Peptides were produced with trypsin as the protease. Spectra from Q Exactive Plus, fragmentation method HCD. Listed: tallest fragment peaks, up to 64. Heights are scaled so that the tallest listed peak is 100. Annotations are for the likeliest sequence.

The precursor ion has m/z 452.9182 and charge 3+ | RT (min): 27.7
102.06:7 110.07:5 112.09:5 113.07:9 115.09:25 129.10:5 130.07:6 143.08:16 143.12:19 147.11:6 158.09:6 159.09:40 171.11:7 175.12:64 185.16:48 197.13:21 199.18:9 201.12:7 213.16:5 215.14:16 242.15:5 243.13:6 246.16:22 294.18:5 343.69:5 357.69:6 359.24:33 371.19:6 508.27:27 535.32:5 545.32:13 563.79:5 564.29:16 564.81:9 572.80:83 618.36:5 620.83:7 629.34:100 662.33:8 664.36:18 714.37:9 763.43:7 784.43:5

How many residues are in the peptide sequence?
Its length is 11 residues.

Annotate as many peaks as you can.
{"102.06": "imm(E)", "112.09": "imm(R-NH3)", "158.09": "y1-NH3", "159.09": "imm(W)", "175.12": "y1", "185.16": "a2", "213.16": "b2", "215.14": "int. LE-CO", "243.13": "int. LE", "246.16": "y2", "359.24": "y3", "508.27": "y8^2", "545.32": "y4", "563.79": "y9-H2O^2", "564.29": "y9-NH3^2", "572.80": "y9^2", "620.83": "y10-NH3^2", "629.34": "y10^2"}

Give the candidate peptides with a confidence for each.
VLERENAWLAR (confident, 99%)